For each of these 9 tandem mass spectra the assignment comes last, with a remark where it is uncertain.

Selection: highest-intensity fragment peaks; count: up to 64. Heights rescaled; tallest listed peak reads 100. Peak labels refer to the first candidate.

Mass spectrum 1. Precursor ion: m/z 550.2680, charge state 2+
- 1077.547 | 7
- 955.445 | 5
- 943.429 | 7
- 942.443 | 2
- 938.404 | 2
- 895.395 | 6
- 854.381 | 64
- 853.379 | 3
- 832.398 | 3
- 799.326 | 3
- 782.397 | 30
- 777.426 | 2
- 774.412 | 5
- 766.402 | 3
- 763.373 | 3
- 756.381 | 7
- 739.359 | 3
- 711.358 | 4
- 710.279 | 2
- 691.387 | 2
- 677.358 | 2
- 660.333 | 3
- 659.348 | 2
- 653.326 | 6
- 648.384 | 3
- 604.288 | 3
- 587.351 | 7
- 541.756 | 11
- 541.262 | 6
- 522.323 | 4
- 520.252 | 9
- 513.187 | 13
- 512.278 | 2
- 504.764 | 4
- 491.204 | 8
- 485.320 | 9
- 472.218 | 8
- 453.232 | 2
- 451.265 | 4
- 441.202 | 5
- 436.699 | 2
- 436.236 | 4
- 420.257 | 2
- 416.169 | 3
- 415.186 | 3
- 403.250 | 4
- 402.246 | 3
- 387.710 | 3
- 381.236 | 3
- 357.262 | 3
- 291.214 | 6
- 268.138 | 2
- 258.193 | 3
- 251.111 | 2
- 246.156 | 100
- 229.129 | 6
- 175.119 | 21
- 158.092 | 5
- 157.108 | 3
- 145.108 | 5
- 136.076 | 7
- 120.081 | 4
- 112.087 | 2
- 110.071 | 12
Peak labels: y1 +R 175.12 | y2 +A 246.16 | y5 +LLD 587.35 | b3 +(+144.10)-AC(+57.02)D(+21.98) 513.19 | b5 +LL 739.36 | b6 +D 854.38 | y1-H2O 157.11 | y1-NH3 158.09 | y2-NH3 229.13 | a5 711.36 | prec-H2O 2+ 541.26 | prec-NH3 2+ 541.76 | immonium R-NH3 112.09 | whole tag 145.11
First choice: (+144.10)-AC(+57.02)DLLDAR with a sodium ion in place of a proton (+21.982 Da) (unlocalised) [90%]

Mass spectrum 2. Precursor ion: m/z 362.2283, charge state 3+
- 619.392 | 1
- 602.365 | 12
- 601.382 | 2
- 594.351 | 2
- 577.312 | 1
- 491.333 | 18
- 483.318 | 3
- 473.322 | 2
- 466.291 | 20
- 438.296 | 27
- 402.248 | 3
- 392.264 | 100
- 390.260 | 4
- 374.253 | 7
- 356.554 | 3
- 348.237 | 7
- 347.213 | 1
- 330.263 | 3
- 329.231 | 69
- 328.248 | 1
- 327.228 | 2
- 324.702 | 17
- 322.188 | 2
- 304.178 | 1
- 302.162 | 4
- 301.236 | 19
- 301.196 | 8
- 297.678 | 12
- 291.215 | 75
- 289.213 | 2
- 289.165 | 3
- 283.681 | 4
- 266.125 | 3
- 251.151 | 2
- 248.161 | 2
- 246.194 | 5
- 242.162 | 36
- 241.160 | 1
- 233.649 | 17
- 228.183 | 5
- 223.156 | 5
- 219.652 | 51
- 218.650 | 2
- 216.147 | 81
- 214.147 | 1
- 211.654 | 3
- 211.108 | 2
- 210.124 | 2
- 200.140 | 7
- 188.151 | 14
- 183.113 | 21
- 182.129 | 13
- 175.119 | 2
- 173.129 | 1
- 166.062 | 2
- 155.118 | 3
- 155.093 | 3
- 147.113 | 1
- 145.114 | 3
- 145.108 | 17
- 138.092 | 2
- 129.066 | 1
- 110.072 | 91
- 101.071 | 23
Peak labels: y1 +K(+144.10) 291.22 | y2 +T 392.26 | y3 +V 491.33 | y4 +Q 619.39 | b1 +(+144.10)-A 216.15 | b2 +I 329.23 | b3 +H 466.29 | b3 2+ 233.65 | b4 +Q 594.35 | b4 2+ 297.68 | b5 2+ +V 347.21 | y2-H2O 374.25 | y3-H2O 473.32 | y4-H2O 601.38 | y4-NH3 602.37 | y4-H2O 2+ 301.20 | b4-NH3 2+ 289.17 | a1 188.15 | a2 301.24 | a3 438.30 | prec-NH3 3+ 356.55 | int IH-CO 223.16 | int IH 251.15 | int HQ 266.13 | immonium Q 101.07 | immonium H 110.07 | whole tag 145.11
First choice: (+144.10)-AIHQVTK(+144.10) [99%]
Calculated mass: 1083.6644 Da; Bonds covered: 6 of 6; Order taken from the database: none

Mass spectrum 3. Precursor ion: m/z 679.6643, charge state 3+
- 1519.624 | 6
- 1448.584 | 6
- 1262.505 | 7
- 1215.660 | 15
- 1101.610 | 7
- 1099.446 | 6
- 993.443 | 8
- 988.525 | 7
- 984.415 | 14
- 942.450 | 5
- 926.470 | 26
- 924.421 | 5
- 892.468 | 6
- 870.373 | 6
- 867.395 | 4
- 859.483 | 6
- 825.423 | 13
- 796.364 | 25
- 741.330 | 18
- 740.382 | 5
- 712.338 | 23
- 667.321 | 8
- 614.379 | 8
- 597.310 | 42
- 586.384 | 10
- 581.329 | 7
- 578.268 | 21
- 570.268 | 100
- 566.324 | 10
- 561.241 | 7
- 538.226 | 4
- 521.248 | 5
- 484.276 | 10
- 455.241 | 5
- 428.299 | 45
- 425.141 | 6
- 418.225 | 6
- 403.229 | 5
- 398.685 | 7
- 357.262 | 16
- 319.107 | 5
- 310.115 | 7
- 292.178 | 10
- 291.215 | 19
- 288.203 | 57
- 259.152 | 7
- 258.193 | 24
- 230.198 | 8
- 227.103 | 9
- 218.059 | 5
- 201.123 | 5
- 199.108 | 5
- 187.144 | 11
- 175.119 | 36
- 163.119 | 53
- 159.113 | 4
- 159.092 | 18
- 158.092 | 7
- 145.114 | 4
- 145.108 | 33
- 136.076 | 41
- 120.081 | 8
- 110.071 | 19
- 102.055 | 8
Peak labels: y1 +R 175.12 | y2 +L 288.20 | y3 +D 403.23 | y5 +GH 597.31 | y6 +D 712.34 | y7 +L 825.42 | y8 +T 926.47 | b1 +(+144.10)-F 292.18 | b2 +Y 455.24 | b3 +D 570.27 | b4 +P 667.32 | b5 +E 796.36 | b6 +A 867.40 | b7 +G 924.42 | y1-NH3 158.09 | b8-H2O 993.44 | int PE-CO 199.11 | int VT 201.12 | int PE 227.10 | int DGH 310.12 | int DGHD 425.14 | immonium E 102.06 | immonium H 110.07 | immonium F 120.08 | immonium Y 136.08 | whole tag 145.11
First choice: (+144.10)-FYDPEAGSVTLDGHDLR picked at isotope +1 [99%]
Calculated mass: 2034.9769 Da; Bonds covered: 14 of 16; Order taken from the database: S8-V9, G13-H14

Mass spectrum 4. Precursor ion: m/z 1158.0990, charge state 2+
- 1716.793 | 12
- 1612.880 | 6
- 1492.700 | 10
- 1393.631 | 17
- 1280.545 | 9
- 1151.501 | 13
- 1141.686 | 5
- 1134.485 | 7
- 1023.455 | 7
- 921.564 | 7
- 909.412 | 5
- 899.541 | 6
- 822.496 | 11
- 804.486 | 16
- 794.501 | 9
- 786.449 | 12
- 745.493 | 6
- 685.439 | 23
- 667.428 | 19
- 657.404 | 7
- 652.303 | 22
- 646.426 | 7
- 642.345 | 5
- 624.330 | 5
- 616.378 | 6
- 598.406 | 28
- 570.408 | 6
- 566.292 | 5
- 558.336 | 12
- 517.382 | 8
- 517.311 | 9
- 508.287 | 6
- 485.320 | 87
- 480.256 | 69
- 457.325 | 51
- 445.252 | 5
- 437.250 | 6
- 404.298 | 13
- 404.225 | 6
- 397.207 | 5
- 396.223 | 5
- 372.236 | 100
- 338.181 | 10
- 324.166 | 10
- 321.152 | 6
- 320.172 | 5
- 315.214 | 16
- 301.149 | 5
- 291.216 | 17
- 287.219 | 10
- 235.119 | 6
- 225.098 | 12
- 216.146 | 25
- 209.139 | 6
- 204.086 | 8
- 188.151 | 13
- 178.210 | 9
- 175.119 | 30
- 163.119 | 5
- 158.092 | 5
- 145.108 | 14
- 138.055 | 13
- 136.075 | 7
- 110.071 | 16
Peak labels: y1 +R 175.12 | y2 +Y 338.18 | y4 +AA 480.26 | y6 +GD 652.30 | y8 +QE 909.41 | y9 +N 1023.46 | y10 +Q 1151.50 | y11 +E 1280.55 | y12 +L 1393.63 | y13 +V 1492.70 | y15 +SH 1716.79 | b1 +(+144.10)-A 216.15 | b2 +V 315.21 | b3 +G 372.24 | b4 +L 485.32 | b5 +I 598.41 | b6 +S 685.44 | b7 +H 822.50 | b8 +V 921.56 | y1-NH3 158.09 | y2-H2O 320.17 | y2-NH3 321.15 | y10-NH3 1134.49 | b6-H2O 667.43 | b7-H2O 804.49 | a1 188.15 | a2 287.22 | a4 457.33 | a5 570.41 | a7 794.50 | int SH 225.10 | int SHV 324.17 | int ISHV 437.25 | immonium H 110.07 | immonium Y 136.08 | whole tag 145.11
First choice: (+144.10)-AVGLISHVLEQNQEGDAAYR picked at isotope +1 [99%]
Calculated mass: 2313.1835 Da; Bonds covered: 16 of 19; Order taken from the database: Q13-E14, G15-D16

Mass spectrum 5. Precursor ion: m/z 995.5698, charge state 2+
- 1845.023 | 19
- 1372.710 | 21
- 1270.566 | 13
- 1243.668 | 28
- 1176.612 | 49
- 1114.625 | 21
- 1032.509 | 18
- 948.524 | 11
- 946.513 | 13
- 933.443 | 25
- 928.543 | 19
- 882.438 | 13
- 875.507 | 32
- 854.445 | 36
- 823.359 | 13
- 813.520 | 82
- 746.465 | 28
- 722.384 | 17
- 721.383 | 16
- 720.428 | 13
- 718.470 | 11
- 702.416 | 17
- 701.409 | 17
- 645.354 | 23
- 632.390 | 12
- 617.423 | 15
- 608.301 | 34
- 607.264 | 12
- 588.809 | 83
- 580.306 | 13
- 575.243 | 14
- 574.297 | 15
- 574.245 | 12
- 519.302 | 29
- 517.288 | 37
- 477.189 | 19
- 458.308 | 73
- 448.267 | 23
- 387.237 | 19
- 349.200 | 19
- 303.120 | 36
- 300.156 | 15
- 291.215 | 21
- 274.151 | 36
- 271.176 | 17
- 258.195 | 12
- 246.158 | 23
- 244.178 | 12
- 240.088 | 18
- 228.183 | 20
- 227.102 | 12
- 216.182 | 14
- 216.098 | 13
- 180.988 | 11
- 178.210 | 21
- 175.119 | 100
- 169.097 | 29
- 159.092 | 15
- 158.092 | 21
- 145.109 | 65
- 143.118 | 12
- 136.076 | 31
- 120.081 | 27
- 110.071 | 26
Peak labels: y1 +R 175.12 | y4 +GLI 458.31 | y7 +IIE 813.52 | y8 +D 928.54 | y9 +W 1114.63 | y10 +E 1243.67 | y11 +E 1372.71 | b1 +(+144.10)-V 244.18 | b3 +TK(+144.10) 617.42 | b4 +E 746.47 | b5 +E 875.51 | b7 +WD 1176.61 | b7 2+ 588.81 | b8 2+ +I 645.35 | y1-NH3 158.09 | y2-NH3 271.18 | a1 216.18 | a4 718.47 | int IEG 300.16 | immonium W 159.09 | whole tag 145.11
First choice: (+144.10)-VTK(+144.10)EEWDIIEGLIR picked at isotope +1 [99%]
Calculated mass: 1988.1186 Da; Bonds covered: 9 of 13; Order taken from the database: T2-K3, I9-E10, G11-I13

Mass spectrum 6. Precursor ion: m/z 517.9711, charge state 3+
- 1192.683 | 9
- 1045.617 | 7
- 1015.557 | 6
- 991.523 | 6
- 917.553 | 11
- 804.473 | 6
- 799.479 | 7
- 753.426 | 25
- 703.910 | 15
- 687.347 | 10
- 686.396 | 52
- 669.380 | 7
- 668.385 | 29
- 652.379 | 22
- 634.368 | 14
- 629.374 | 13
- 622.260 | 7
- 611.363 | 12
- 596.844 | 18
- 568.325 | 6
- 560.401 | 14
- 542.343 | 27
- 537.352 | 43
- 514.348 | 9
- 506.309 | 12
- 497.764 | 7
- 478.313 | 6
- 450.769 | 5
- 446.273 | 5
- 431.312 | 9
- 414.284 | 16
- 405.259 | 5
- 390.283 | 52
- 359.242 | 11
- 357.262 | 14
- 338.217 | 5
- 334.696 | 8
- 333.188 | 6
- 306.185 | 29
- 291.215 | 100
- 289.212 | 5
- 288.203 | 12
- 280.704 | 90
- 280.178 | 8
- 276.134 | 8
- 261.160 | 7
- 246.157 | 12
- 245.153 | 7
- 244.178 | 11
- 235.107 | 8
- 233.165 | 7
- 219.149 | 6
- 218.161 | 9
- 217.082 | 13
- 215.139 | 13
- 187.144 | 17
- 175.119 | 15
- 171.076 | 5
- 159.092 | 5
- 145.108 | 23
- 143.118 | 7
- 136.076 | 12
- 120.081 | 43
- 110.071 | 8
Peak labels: y1 +K(+144.10) 291.22 | y2 +V 390.28 | y3 +F 537.35 | y4 +D 652.38 | y5 +T 753.43 | b1 +(+144.10)-V 244.18 | b2 +L 357.26 | b3 +G 414.28 | b4 +Q 542.34 | b5 +S 629.37 | b6 +G 686.40 | b7 +I 799.48 | b9 +TD 1015.56 | y4-H2O 634.37 | b5-H2O 611.36 | b6-H2O 668.39 | a4 514.35 | int IT-CO 187.14 | int IT 215.14 | int TD 217.08 | immonium F 120.08 | whole tag 145.11
First choice: (+144.10)-VLGQSGITDFVK(+144.10) [99%]
Calculated mass: 1550.8912 Da; Bonds covered: 11 of 11; Order taken from the database: none

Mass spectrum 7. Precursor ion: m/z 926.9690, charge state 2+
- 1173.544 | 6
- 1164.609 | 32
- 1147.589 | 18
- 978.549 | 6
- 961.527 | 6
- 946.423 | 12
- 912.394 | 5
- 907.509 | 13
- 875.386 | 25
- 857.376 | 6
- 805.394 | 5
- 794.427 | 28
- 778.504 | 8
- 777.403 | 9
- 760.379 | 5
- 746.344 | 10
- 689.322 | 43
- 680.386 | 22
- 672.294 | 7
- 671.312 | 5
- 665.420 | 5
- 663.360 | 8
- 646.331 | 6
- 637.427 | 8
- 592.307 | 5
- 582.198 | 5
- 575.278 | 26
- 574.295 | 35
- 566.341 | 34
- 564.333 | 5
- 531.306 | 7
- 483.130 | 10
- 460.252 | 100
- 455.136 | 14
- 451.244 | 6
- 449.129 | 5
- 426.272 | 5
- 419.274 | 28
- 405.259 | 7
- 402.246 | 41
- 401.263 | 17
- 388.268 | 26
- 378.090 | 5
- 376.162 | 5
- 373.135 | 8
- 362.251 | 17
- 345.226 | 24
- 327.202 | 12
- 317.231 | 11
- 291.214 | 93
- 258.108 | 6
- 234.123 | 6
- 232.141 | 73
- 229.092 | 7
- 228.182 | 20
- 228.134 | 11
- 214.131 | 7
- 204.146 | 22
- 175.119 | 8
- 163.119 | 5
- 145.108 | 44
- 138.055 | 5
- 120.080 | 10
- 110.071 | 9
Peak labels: y1 +K(+144.10) 291.21 | y2 +Q 419.27 | y3 +F 566.34 | y4 +N 680.39 | y5 +N 794.43 | y6 +L 907.51 | y7 +A 978.55 | y9 +GE 1164.61 | b1 +(+144.10)-S 232.14 | b2 +L 345.23 | b3 +D 460.25 | b4 +N 574.30 | b5 +N(+0.98) 689.32 | b6 +G 746.34 | b7 +E 875.39 | b8 +A 946.42 | b10 +LN 1173.54 | y2-H2O 401.26 | y2-NH3 402.25 | y4-NH3 663.36 | y5-NH3 777.40 | y7-NH3 961.53 | y9-NH3 1147.59 | b5-H2O 671.31 | b5-NH3 672.29 | b7-H2O 857.38 | a1 204.15 | a2 317.23 | int LN 228.13 | int NN 229.09 | int GEA 258.11 | int N(+0.98)GEA 373.14 | int NNF 376.16 | immonium F 120.08 | whole tag 145.11
First choice: (+144.10)-SLDNN(+0.98)GEALNNFQK(+144.10) [95%]
Calculated mass: 1851.9206 Da; Bonds covered: 13 of 13; Order taken from the database: none

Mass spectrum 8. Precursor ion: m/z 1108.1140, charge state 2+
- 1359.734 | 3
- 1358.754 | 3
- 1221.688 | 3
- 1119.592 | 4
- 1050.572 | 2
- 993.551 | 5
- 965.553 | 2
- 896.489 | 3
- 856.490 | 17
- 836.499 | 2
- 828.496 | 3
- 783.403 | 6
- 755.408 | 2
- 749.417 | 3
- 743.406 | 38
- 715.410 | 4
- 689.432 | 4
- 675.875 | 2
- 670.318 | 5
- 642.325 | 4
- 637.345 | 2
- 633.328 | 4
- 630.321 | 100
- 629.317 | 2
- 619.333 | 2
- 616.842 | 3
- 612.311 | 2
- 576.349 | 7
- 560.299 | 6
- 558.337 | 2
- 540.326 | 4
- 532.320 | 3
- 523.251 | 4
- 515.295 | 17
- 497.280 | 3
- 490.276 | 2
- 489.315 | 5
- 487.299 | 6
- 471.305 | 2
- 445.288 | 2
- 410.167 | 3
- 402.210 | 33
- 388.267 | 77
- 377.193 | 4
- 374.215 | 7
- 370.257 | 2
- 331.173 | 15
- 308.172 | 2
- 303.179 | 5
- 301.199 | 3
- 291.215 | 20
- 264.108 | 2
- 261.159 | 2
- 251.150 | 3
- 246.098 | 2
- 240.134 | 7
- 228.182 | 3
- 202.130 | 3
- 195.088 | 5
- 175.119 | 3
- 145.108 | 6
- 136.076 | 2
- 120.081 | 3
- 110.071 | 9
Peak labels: y1 +K(+144.10) 291.22 | y8 1221.69 | y9 +H 1358.75 | b4 630.32 | b5 +I 743.41 | b6 +L 856.49 | b7 +H 993.55 | b7 2+ 497.28 | b13-NH3 2+ 896.49 | a5 715.41 | a6 828.50 | a7 965.55 | int TK(+144.10)A 445.29 | immonium H 110.07 | whole tag 145.11
First choice: (+144.10)-ENEIILHETK(+144.10)ALEDK(+144.10) picked at isotope +1 [40%]

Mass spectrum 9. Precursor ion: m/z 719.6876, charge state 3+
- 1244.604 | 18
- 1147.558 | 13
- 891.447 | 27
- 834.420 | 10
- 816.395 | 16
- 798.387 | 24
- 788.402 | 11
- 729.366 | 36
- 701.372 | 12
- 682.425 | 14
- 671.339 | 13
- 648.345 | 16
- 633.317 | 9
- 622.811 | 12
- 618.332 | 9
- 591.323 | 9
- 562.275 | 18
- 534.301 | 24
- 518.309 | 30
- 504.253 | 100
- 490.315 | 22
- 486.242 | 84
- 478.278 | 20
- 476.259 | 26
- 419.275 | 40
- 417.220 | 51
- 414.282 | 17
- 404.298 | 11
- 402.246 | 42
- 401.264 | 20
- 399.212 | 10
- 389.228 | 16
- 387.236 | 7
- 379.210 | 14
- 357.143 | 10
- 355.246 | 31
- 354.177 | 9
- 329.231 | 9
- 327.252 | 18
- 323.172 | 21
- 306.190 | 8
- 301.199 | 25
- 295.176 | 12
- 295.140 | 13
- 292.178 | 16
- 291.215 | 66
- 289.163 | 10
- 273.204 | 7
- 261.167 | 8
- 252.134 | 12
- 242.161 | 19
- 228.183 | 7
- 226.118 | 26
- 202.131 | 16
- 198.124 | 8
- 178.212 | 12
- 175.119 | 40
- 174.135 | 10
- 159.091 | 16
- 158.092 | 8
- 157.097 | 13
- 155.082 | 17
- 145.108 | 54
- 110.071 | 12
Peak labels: y1 +K(+144.10) 291.22 | y2 +Q 419.28 | y3 +N(+0.98) 534.30 | y5 +NW 834.42 | y6 +G 891.45 | y9 +GAQ 1147.56 | y10 +P 1244.60 | y10 2+ 622.81 | y11 2+ +P 671.34 | b1 +(+144.10)-G 202.13 | b2 +S 289.16 | b3 +Q 417.22 | b4 +S 504.25 | b6 +PQ 729.37 | b7 +S 816.40 | y1-H2O 273.20 | y2-H2O 401.26 | y2-NH3 402.25 | b3-H2O 399.21 | b4-H2O 486.24 | b7-H2O 798.39 | a1 174.14 | a2 261.17 | a3 389.23 | a4 476.26 | a6 701.37 | a7 788.40 | int PG 155.08 | int PQ-CO 198.12 | int PQ 226.12 | int PPG 252.13 | int PPGA 323.17 | int PGAQ 354.18 | immonium W 159.09 | whole tag 145.11
First choice: (+144.10)-GSQSPQSPPGAQGNWN(+0.98)QK(+144.10) [98%]
Calculated mass: 2156.0490 Da; Bonds covered: 13 of 17; Order taken from the database: P5-Q6, G10-Q12, N14-W15

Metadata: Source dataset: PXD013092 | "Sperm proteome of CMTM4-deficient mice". Sample from Mus musculus. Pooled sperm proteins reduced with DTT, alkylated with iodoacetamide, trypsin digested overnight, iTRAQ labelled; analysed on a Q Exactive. Sample details: material: sperm; itraq mix: Cmtm4 knockout and wild type. Protease: trypsin. Mass spectrometer: Q Exactive.